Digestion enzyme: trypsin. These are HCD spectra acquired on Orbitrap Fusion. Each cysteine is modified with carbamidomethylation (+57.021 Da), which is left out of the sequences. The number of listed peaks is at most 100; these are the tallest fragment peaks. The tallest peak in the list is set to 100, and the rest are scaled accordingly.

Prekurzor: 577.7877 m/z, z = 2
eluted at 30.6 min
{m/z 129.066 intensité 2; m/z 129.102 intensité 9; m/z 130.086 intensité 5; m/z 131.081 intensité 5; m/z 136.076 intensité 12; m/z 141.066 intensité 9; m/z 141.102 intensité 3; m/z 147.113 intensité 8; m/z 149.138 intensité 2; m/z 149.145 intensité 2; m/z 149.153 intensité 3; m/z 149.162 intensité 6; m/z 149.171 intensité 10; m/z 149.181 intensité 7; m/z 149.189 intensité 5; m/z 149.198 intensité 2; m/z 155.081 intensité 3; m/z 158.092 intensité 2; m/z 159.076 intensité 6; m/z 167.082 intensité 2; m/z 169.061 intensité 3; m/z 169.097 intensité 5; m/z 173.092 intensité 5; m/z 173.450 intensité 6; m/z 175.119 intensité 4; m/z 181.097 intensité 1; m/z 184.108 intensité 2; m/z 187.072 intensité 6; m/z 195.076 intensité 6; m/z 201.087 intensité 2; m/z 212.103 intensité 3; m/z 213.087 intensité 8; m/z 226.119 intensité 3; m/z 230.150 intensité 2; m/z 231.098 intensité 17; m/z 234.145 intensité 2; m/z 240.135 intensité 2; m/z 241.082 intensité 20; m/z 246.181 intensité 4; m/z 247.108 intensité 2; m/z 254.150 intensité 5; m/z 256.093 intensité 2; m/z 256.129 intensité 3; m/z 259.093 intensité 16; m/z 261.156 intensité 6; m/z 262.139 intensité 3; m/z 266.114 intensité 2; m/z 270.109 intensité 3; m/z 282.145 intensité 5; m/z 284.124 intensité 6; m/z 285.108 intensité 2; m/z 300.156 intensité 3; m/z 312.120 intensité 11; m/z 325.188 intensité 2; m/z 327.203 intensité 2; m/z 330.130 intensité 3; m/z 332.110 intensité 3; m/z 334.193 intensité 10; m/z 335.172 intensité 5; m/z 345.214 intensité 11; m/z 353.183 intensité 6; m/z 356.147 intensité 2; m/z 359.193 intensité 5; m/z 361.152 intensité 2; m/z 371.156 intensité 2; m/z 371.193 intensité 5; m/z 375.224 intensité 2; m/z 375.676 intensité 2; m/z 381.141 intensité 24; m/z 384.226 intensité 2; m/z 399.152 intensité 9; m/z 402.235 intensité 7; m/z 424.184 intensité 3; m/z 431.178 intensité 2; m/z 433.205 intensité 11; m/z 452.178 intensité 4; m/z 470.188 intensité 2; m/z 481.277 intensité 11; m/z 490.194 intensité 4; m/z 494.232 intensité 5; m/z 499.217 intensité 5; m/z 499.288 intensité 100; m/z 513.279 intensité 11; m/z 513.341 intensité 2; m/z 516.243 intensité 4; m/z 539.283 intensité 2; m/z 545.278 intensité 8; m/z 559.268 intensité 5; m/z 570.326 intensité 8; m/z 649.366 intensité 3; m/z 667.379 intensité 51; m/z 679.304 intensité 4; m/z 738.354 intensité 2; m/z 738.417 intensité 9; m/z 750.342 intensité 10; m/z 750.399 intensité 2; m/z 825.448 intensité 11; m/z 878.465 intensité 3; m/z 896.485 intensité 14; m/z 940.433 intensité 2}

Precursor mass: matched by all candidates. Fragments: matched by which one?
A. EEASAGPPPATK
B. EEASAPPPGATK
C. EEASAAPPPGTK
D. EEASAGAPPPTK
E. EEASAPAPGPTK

Choice E (EEASAPAPGPTK). Tally of matched b and y ions: 8 for A, 9 for B, 10 for C, 9 for D and 12 for E.

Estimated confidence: 0.99
Fragment assignments:
m/z 129.102: y1-H2O
m/z 130.086: y1-NH3
m/z 131.081: int. AS-CO
m/z 141.066: int. AS-H2O
m/z 141.102: int. AP-CO
m/z 147.113: y1
m/z 155.081: int. PG
m/z 159.076: int. AS
m/z 169.097: int. AP
m/z 173.092: int. EA-CO
m/z 201.087: int. EA
m/z 226.119: int. APG
m/z 230.150: y2-H2O
m/z 231.098: a2
m/z 240.135: int. APA
m/z 241.082: b2-H2O
m/z 256.129: int. SAP
m/z 259.093: b2
m/z 312.120: b3-H2O
m/z 325.188: y7-H2O^2+
m/z 327.203: y3-H2O
m/z 330.130: b3
m/z 334.193: y7^2+
m/z 345.214: y3
m/z 353.183: int. PGPT
m/z 384.226: y4-H2O
m/z 399.152: b4-H2O
m/z 402.235: y4
m/z 470.188: b5-H2O
m/z 481.277: y5-H2O
m/z 499.288: y5
m/z 570.326: y6
m/z 649.366: y7-H2O
m/z 667.379: y7
m/z 738.417: y8
m/z 825.448: y9
m/z 896.485: y10